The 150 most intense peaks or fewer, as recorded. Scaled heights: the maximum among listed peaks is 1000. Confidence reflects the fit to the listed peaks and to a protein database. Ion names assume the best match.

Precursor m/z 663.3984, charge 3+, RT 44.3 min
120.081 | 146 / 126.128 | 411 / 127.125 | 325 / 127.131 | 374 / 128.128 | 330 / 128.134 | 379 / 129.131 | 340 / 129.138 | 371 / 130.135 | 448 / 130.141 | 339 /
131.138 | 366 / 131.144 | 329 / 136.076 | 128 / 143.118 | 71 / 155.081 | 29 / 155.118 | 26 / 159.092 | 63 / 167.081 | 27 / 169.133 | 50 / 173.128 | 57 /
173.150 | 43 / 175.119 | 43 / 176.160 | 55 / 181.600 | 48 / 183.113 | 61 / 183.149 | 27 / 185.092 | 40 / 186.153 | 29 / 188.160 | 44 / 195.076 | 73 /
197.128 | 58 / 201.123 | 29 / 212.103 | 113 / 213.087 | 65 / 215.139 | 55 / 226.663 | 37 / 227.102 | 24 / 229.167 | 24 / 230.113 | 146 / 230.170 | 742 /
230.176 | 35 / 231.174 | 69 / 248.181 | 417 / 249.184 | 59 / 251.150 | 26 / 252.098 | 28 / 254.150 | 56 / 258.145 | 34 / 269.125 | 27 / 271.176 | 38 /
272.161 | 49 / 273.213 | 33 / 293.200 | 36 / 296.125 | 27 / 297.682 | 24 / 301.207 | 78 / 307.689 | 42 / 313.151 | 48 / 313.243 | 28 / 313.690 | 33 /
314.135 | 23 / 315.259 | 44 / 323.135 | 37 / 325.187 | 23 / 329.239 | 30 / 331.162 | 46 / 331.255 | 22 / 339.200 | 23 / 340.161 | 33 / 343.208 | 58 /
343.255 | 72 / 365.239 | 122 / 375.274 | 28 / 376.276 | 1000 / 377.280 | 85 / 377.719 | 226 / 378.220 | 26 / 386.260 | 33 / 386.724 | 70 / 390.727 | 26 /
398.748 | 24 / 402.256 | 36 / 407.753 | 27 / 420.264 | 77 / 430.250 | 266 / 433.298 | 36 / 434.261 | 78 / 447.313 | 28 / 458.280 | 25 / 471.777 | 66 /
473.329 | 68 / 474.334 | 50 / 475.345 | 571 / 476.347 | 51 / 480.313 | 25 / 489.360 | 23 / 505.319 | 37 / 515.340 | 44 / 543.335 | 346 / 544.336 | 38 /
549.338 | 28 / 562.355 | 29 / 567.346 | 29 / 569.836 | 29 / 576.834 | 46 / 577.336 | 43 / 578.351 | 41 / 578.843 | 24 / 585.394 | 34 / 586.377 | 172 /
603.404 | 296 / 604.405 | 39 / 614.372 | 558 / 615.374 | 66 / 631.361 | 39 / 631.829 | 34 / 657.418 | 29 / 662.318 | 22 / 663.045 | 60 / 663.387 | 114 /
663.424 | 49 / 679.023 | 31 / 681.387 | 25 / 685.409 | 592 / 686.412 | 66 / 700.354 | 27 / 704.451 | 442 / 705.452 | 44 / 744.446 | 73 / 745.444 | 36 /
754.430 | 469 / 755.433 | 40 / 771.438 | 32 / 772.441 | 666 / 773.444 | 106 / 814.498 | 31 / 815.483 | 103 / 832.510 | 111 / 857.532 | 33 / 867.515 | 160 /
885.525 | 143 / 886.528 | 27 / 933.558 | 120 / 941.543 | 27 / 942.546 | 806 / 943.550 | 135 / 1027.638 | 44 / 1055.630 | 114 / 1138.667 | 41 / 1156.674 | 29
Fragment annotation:
376.28 y1 +K(tmt)
475.35 y2 +V
603.40 y3 +Q
704.45 y4 +T
832.51 y5 +Q
933.56 y6 +T
301.21 b1 +(tmt)-A
430.25 b2 +E
543.34 b3 +L
614.37 b4 +A
685.41 b5 +A
772.44 b6 +S
885.53 b7 +L
942.55 b8 +G
1055.63 b9 +L
1156.67 b10 +T
585.39 y3-H2O
586.38 y3-NH3
814.50 y5-H2O
815.48 y5-NH3
407.75 y5-H2O 2+
458.28 y6-H2O 2+
754.43 b6-H2O
867.52 b7-H2O
1138.67 b10-H2O
273.21 a1
402.26 a2
515.34 a3
657.42 a5
744.45 a6
857.53 a7
1027.64 a9
173.13 SL-CO internal
183.11 SL-H2O internal
197.13 LT-H2O internal
201.12 SL internal
212.10 TQ-H2O internal
215.14 LT internal
230.11 TQ internal
254.15 ASL-H2O internal
258.15 SLG internal
272.16 ASL internal
313.15 TQT-H2O internal
331.16 TQT internal
230.17 intact tag
126.13 tag reporter
127.13 tag reporter
127.13 tag reporter
128.13 tag reporter
128.13 tag reporter
129.13 tag reporter
129.14 tag reporter
130.14 tag reporter
130.14 tag reporter
131.14 tag reporter
131.14 tag reporter
231.17 intact tag 13C
377.28 y1 13C
476.35 y2 13C
544.34 b3 13C
604.41 y3 13C
615.37 b4 13C
686.41 b5 13C
705.45 y4 13C
745.44 a6 13C
755.43 b6-H2O 13C
773.44 b6 13C
886.53 b7 13C
943.55 b8 13C
ID: (tmt)-AELAASLGLTQTQVK(tmt) (confidence 0.99)
Modifications: a TMT 6/10/11-plex tag on the N-terminus and a TMT 6/10/11-plex tag on K15
Monoisotopic mass: 1987.1719 Da
Bonds covered: 14 of 14
Precursor neutral mass: 1987.173 Da
Residues whose order the peaks leave open: none

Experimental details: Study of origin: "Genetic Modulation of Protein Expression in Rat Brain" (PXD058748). The sample was obtained from Rattus norvegicus. Sample conditions: material: whole brain. enzyme=trypsin. These are HCD spectra acquired on Orbitrap Fusion.